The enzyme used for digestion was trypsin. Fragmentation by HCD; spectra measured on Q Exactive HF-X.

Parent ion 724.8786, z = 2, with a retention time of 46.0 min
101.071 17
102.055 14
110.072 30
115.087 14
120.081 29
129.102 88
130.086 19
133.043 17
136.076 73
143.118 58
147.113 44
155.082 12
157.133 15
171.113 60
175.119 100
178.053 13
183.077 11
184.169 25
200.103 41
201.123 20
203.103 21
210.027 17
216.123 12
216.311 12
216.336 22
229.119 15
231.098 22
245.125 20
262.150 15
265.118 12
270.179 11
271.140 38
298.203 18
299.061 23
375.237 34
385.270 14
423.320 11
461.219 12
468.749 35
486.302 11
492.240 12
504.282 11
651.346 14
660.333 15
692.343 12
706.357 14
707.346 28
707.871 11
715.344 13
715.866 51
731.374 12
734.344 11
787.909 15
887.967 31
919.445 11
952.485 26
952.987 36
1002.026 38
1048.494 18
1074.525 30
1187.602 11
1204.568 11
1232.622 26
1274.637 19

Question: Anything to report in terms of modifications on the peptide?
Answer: No modifications to list.

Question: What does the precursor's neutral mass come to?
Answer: 1447.743 Da = 2 × (m/z − 1.00728).

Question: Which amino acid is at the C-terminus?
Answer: It is arginine (R).

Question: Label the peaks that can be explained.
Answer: y1 +R 175.119; y2 +S 262.150; y3 +L 375.237; y4 +E 504.282; y5 +F 651.346; y7++ +RE 468.749; b2 +AQ 200.103; b3 +A 271.140; b9 1074.525; b10 +L 1187.602; b11 +S 1274.637; y2-NH3 245.125; y10-NH3 1232.622; b2-NH3 183.077; immonium Q 101.071; immonium E 102.055; immonium F 120.081

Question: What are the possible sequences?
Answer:
- AQALEREFELSR (confidence 0.99)

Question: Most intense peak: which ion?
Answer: m/z 175.119 is due to y1, that is, the last residue (R), charge 1+.